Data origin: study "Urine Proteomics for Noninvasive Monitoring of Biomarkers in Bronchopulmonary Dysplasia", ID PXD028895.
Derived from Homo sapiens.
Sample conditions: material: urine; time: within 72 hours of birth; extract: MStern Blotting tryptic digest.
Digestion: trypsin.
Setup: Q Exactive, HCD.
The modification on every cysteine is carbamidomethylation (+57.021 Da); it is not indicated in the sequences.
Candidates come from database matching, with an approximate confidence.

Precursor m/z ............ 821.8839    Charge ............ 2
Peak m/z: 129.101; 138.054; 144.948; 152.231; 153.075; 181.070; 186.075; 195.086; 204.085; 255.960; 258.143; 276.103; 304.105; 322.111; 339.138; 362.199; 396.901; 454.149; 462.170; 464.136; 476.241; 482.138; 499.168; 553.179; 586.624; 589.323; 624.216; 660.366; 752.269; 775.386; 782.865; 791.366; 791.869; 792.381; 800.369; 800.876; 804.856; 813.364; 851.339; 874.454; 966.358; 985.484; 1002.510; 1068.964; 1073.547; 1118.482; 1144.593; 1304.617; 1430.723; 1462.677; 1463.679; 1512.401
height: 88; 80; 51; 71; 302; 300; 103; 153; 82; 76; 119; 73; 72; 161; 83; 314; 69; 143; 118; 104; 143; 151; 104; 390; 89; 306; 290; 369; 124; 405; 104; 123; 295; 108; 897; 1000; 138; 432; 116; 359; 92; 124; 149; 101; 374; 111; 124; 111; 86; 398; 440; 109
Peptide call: (carb)-HGTCAAQVDALNSQK 0.90
Mods: carbamylation on the N-terminus; Monoisotopic mass: 1641.7529 Da; Precursor error: +0.2 ppm; Share of listed intensity explained: 50%; Cleavages seen: 11 of 14; Protein: Ribonuclease T2 (RNASET2, O00584); Residues: 118-132; Order not fixed by the main ion series: G2-T3, S13-K15
Explained peaks:
ion	m/z
y1-H2O	129.10
a1	153.08
b1	181.07
y2-NH3	258.14
b3	339.14
y3	362.20
y4	476.24
b4	499.17
y5	589.32
y6	660.37
b7-NH3	752.27
y7	775.39
precursor-NH3++	813.36
b8-NH3	851.34
y8	874.45
b9-NH3	966.36
y9-NH3	985.48
y9	1002.51
y10	1073.55
y11	1144.59
y12	1304.62
y14	1462.68
y14 iso1	1463.68